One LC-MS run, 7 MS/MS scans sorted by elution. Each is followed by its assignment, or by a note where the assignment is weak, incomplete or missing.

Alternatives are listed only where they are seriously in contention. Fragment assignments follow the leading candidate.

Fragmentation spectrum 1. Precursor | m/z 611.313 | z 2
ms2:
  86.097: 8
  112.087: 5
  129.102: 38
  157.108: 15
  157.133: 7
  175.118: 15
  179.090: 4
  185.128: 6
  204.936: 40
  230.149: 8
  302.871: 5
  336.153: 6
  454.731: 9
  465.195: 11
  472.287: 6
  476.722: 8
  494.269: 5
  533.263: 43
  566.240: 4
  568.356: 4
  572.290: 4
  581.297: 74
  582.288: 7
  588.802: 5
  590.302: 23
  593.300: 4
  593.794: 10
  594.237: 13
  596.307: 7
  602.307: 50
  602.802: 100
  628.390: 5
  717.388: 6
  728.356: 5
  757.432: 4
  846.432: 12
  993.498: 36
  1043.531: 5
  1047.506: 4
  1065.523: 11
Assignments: p-NH3++ (602.80), p-H2O++ (602.31), y1-H2O (157.11), y1 (175.12), b5 (594.24), b4 (465.20), Imm-L/I (86.10), a2 (157.13), y4 (472.29), b3 (336.15), b2 (185.13), y5 (628.39), Imm-R-NH3 (112.09), b9 (1047.51), y6 (757.43), a5 (566.24)
Peptide matches: {"ALEEERPSLR, carrying a sodium ion in place of a proton (+21.982 Da) at an undetermined site": "75%"}
Precursor neutral mass: 1220.611 Da

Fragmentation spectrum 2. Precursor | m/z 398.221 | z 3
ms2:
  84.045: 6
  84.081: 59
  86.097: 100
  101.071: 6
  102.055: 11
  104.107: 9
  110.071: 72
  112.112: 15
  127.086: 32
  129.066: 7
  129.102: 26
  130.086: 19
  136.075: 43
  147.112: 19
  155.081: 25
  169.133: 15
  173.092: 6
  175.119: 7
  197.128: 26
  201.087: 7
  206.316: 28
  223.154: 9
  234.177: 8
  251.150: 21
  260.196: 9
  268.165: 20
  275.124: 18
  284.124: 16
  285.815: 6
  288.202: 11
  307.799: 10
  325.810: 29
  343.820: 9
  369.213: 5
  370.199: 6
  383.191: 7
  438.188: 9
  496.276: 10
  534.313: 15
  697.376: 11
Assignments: Imm-L/I (86.10), Imm-H (110.07), Imm-K-NH3 (84.08), Imm-Y (136.08), y1-H2O (129.10), b2 (197.13), internal HL (251.15), b3 (268.17), y1 (147.11), y1-NH3 (130.09), internal HH (275.12), a2 (169.13), a1 (112.11), y4 (534.31), y5 (697.38), Imm-E (102.06), b5 (496.28), internal YHH (438.19), internal HL-CO (223.15), y2 (260.20), internal AE (201.09), internal GA (129.07), internal GA-CO (101.07), Imm-E-H2O (84.05), internal AE-CO (173.09)
Peptide matches: {"[Delta:H(2)C(2)]-IGAEVYHHLK": "85%"}
Explained intensity: 73%
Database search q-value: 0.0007
Precursor neutral mass: 1191.641 Da

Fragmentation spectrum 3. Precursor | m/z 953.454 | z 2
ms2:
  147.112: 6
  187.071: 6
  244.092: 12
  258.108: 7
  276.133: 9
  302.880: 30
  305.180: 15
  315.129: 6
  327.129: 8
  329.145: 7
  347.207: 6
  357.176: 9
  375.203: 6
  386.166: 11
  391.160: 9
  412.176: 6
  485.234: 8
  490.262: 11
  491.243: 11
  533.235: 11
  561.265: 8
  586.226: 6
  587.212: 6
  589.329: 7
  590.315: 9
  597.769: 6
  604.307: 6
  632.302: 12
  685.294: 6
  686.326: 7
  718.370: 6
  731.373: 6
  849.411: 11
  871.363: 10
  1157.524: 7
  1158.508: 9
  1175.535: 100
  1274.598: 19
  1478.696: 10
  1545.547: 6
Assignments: y11 (1175.54), y12 (1274.60), y3 (305.18), internal DAG (244.09), b7 (632.30), y8 (849.41), y5 (490.26), y14 (1478.70), internal DAGF (391.16), b4 (357.18), internal AGF (276.13), y11-NH3 (1158.51), internal PND (327.13), b6 (485.23), y11-H2O (1157.52), y6 (589.33), a7 (604.31), internal AGFV (375.20), y7 (718.37), b8 (731.37), internal PNDMQ[Deamidated] (587.21), internal DA (187.07), y1 (147.11)
Peptide matches: {"AAVDAGFVPNDMQ[Deamidated]VGQTGK": "55%", "AAVDAGFVPNDMQVGQ[Deamidated]TGK": "45%"}
Localization is not certain.
Precursor neutral mass: 1904.893 Da

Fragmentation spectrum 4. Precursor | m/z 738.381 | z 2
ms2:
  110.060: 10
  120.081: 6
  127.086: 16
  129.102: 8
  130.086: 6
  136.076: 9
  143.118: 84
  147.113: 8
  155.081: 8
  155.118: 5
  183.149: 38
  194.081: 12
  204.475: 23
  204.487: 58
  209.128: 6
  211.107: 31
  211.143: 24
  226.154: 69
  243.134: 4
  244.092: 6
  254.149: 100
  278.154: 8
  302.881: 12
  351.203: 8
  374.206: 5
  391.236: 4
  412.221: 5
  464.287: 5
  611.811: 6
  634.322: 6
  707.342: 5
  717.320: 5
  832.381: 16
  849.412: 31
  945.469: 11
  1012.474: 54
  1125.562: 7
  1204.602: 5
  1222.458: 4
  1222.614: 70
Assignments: b2 (254.15), y11 (1222.61), a2 (226.15), y9 (1012.47), internal PI-CO (183.15), y8 (849.41), internal PI (211.14), y8-NH3 (832.38), Imm-Y (136.08), b3 (351.20), y1 (147.11), y1-H2O (129.10), y2 (278.15), y10 (1125.56), internal NE (244.09), y11++ (611.81), y1-NH3 (130.09), y5 (634.32), y11-H2O (1204.60), internal PIY (374.21), b4 (464.29), y3 (391.24), internal EI (243.13)
Peptide matches: {"[Delta:H(2)C(2)]-VQPIYGGTNEIMK": "85%"}
Explained intensity: 62%
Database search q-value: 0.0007
Precursor neutral mass: 1474.747 Da

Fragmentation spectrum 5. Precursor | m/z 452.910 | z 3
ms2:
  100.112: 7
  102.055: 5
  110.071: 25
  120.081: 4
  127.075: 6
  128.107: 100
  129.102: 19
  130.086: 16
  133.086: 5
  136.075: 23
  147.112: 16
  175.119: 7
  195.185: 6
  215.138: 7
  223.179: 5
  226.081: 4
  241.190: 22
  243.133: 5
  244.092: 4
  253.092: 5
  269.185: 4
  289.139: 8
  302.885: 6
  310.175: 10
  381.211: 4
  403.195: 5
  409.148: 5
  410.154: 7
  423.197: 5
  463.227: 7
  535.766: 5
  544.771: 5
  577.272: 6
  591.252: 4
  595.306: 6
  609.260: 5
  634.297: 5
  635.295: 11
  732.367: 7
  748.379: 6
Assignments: a1 (128.11), Imm-H (110.07), Imm-Y (136.08), a2 (241.19), y1-H2O (129.10), y1-NH3 (130.09), y1 (147.11), y2 (310.18), y6 (732.37), internal IE-CO (215.14), y5 (595.31), Imm-E (102.06), y9-H2O++ (535.77), y9++ (544.77), internal HDVA (423.20), internal HD (253.09), internal IE (243.13), b2 (269.19), y3 (381.21), internal EN-H2O (226.08), internal EN (244.09)
Peptide matches: {"[Acetyl]-IIENLHDVAYK": "85%"}
Explained intensity: 72%
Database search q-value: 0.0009
Precursor neutral mass: 1355.708 Da

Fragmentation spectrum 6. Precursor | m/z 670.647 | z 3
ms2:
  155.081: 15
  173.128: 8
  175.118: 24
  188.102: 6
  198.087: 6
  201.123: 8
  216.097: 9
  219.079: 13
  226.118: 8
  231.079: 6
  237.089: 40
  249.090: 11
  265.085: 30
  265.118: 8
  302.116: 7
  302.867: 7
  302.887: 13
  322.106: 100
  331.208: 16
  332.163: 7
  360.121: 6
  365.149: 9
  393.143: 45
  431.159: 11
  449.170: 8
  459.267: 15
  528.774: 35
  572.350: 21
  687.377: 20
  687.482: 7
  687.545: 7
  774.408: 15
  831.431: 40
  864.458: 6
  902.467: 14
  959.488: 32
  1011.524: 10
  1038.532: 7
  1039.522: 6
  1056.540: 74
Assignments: b3 (322.11), y11 (1056.54), b4 (393.14), y8 (831.43), a2 (237.09), y11++ (528.77), y10 (959.49), b2 (265.09), y1 (175.12), y5 (572.35), y6 (687.38), y3 (331.21), y4 (459.27), y7 (774.41), internal PG (155.08), y9 (902.47), internal AM[Oxidation] (219.08), internal M[Oxidation]T (249.09), internal AGS (216.10), a4 (365.15), internal AM[Oxidation]TE (449.17), internal PGA (226.12), internal IAM[Oxidation] (332.16), y11-H2O (1038.53), y11-NH3 (1039.52), internal AGS-H2O (198.09), internal M[Oxidation]T-H2O (231.08)
Peptide matches: {"C[Trioxidation]IGAIAM[Oxidation]TEPGAGSDLQGVR": "85%"}
Explained intensity: 86%
Precursor neutral mass: 2008.919 Da

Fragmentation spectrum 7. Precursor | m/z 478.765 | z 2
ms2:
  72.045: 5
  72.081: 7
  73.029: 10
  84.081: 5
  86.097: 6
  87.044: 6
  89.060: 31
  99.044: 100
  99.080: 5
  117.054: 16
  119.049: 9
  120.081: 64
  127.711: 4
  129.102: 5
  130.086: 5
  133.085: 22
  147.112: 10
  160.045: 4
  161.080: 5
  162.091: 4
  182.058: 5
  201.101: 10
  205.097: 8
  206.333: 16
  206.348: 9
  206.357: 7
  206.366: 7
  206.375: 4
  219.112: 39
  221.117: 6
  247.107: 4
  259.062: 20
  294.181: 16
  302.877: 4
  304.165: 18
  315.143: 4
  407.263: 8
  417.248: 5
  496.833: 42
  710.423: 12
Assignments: Imm-F (120.08), a2 (219.11), internal GFV (304.17), y2 (294.18), y6 (710.42), y1 (147.11), y3 (407.26), Imm-V (72.08), Imm-L/I (86.10), y1-NH3 (130.09), a1 (72.05), Imm-K-NH3 (84.08), internal GFVL (417.25), y1-H2O (129.10), b2 (247.11)
Peptide matches: {"[Acetyl]-GFGFVLFK": "60%"}
Precursor neutral mass: 955.515 Da

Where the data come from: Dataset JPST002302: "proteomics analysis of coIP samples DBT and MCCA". This one is from Mus musculus. Digestion: trypsin. Recorded with HCD fragmentation (instrument: Q Exactive).